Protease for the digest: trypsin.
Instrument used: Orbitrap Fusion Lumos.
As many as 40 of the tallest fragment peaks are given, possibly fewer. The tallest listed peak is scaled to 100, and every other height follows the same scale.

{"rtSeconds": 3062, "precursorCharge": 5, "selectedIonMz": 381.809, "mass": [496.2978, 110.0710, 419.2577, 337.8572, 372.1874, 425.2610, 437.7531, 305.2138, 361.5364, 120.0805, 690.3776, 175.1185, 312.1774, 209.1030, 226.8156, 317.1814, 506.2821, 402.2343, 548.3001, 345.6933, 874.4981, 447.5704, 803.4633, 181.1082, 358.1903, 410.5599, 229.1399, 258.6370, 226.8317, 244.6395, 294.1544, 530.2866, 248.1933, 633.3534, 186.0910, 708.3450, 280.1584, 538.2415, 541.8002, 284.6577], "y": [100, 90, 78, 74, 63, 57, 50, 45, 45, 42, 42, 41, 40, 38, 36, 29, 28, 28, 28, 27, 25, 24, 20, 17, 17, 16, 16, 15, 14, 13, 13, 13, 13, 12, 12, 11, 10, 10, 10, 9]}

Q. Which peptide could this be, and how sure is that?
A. (+304.21)-NEQFAHALGHALHR
Estimated confidence: very strong, 99%

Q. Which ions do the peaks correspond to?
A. 496.30 y4, 110.07 Imm-H, 419.26 b1, 337.86 y9 3+, 425.26 y3, 437.75 y8 2+, 305.21 cleaved tag, 361.54 y10 3+, 120.08 Imm-F, 690.38 y6, 175.12 y1, 312.18 y2, 209.10 internal AH, 317.18 y5 2+, 506.28 y9 2+, 402.23 y7 2+, 548.30 b2, 345.69 y6 2+, 874.50 y8, 803.46 y7, 181.11 internal AH-CO, 410.56 y11 3+, 530.29 b2-H2O, 633.35 y5, 541.80 y10 2+

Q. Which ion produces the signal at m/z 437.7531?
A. m/z 437.7531 is labelled y8 2+, which refers to the last 8 residues (ALGHALHR), charge 2+.